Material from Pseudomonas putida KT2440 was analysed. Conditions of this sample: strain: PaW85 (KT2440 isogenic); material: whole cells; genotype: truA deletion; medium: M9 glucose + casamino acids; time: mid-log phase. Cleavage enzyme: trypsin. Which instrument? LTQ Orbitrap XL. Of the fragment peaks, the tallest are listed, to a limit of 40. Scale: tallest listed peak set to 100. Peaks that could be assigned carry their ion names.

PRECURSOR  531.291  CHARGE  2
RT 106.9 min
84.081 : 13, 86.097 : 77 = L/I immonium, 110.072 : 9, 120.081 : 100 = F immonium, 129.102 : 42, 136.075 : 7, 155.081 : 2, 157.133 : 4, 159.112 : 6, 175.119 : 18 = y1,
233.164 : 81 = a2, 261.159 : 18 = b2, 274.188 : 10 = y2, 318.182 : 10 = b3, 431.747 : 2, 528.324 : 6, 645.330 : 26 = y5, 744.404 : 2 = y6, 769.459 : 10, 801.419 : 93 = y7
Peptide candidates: {"FLGVNEQVR": "very strong, 99%"}
Calculated mass: 1060.5665 Da
Share of listed intensity explained: 81%
Bond coverage: 5 of 8
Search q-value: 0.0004
Residues the ladder does not order: F1-L2, N5-Q7